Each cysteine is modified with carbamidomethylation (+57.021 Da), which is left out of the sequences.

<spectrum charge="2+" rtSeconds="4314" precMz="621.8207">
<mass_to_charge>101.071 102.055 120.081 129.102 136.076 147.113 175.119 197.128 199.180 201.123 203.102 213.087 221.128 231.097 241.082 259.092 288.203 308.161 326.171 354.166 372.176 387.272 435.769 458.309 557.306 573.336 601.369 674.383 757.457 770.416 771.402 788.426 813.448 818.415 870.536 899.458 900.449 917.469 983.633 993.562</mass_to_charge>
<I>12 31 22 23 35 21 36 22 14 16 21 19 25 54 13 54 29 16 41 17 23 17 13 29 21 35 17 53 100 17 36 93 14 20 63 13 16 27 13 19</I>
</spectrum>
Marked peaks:
175.119,y1+ +R
288.203,y2+ +I
387.272,y3+ +V
458.309,y4+ +A
573.336,y5+ +D
674.383,y6+ +T
788.426,y7+ +N
917.469,y8+ +E
326.171,b3+ +[Gln->pyro-Glu]-QIT
770.416,y7-H2O+
771.402,y7-NH3+
899.458,y8-H2O+
900.449,y8-NH3+
308.161,b3-H2O+
197.128,a2+
203.102,int TE-CO
213.087,int TE-H2O
231.097,int TE
101.071,imm. Q
102.055,imm. E
Likeliest peptide: [Gln->pyro-Glu]-QITENTDAVIR
Match probability: 0.99
Mods: cyclisation to pyroglutamate on the N-terminus
Elemental formula: C52H87N15O20
Calculated mass: 1241.6252 Da
Precursor mass error: +1.3 ppm
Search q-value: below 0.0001
Measured neutral mass: 1241.627 Da

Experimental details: Cleavage enzyme: trypsin. The measurements used Orbitrap Exploris 480 as the mass spectrometer and HCD for fragmentation.